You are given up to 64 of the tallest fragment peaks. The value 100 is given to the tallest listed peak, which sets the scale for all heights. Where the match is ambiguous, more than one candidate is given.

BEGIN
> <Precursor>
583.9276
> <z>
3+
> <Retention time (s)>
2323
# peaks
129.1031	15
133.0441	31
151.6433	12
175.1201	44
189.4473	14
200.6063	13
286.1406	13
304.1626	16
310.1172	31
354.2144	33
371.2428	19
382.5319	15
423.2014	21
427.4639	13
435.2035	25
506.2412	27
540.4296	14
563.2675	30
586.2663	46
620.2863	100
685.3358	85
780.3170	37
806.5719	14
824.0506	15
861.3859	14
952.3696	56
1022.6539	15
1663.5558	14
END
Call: N[+0.9840]GHIYVIGDC[+57.0215]GGAMER - fairly high, 95%
Mods: deamidation on N1 and carbamidomethylation on C10
Formula: C72H112N22O25S2
Share of listed intensity explained: 72%
Backbone bonds with an ion: 12 of 15
Order taken from the database: N1-H3, G8-D9
Peak identities: y6 620.2863 | b6 685.3358 | y9 952.3696 | b5 586.2663 | y1 175.1201 | y7 780.3170 | b3 310.1172 | imm. C(cam) 133.0441 | y5 563.2675 | y4 506.2412 | y3 435.2035 | b4 423.2014 | y2 304.1626 | int. IGD 286.1406

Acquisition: Proteins were digested with trypsin. Spectra were recorded on Orbitrap Exploris 480 using HCD fragmentation.